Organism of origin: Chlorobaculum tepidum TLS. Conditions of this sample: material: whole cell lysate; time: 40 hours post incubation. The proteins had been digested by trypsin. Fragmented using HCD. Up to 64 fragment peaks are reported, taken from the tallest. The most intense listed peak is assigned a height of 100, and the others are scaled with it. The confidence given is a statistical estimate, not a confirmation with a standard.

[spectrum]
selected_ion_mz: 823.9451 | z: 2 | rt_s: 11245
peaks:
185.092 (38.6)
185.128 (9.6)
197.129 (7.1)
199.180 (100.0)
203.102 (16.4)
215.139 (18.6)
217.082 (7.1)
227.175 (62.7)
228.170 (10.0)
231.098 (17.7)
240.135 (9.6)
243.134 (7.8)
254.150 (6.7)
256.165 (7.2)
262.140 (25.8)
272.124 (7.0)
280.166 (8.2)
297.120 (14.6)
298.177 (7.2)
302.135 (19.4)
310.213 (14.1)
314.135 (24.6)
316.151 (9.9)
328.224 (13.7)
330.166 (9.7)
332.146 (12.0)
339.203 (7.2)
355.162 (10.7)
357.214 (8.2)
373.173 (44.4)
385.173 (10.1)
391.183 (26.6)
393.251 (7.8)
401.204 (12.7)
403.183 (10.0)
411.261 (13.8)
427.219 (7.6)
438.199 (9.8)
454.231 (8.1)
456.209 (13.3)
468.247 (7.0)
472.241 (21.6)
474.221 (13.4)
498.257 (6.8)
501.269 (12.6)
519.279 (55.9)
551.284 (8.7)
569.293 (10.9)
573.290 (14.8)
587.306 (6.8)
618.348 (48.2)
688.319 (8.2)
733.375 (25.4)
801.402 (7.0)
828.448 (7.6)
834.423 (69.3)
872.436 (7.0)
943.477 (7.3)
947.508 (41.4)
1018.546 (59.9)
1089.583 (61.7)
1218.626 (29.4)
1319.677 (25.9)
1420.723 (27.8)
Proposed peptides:
1) LLTTEAAITDVKEDK | confident, 99%
Elemental formula: C71H123N17O27
Monoisotopic mass: 1645.8774 Da
Intensity explained: 82%
Cleavages seen: 12 of 14
Source protein: Chaperonin GroEL (groEL, Q8KF02)
Protein's organism: Chlorobaculum tepidum
Measured neutral mass: 1645.876 Da
Specificity: one end was not made by the enzyme
Order taken from the database: D14-K15
Assigned peaks: [(262.14, "y2 +DK"), (391.18, "y3 +E"), (519.28, "y4 +K"), (618.35, "y5 +V"), (733.38, "y6 +D"), (834.42, "y7 +T"), (947.51, "y8 +I"), (1018.55, "y9 +A"), (1089.58, "y10 +A"), (1218.63, "y11 +E"), (1319.68, "y12 +T"), (1420.72, "y13 +T"), (227.18, "b2 +LL"), (328.22, "b3 +T"), (373.17, "y3-H2O"), (501.27, "y4-H2O"), (310.21, "b3-H2O"), (411.26, "b4-H2O"), (199.18, "a2"), (185.09, "TT-H2O internal"), (185.13, "AI internal"), (197.13, "LT-H2O internal"), (203.10, "TT internal"), (215.14, "LT internal"), (217.08, "TD internal"), (228.17, "VK internal"), (231.10, "TE internal"), (256.17, "AAI internal"), (272.12, "EAA internal"), (302.14, "TEA internal"), (314.14, "TTE-H2O internal"), (316.15, "TDV internal"), (330.17, "ITD internal"), (332.15, "TTE internal"), (339.20, "VKE-H2O internal"), (357.21, "VKE internal"), (401.20, "AITD internal"), (403.18, "TTEA internal"), (472.24, "DVKE internal")]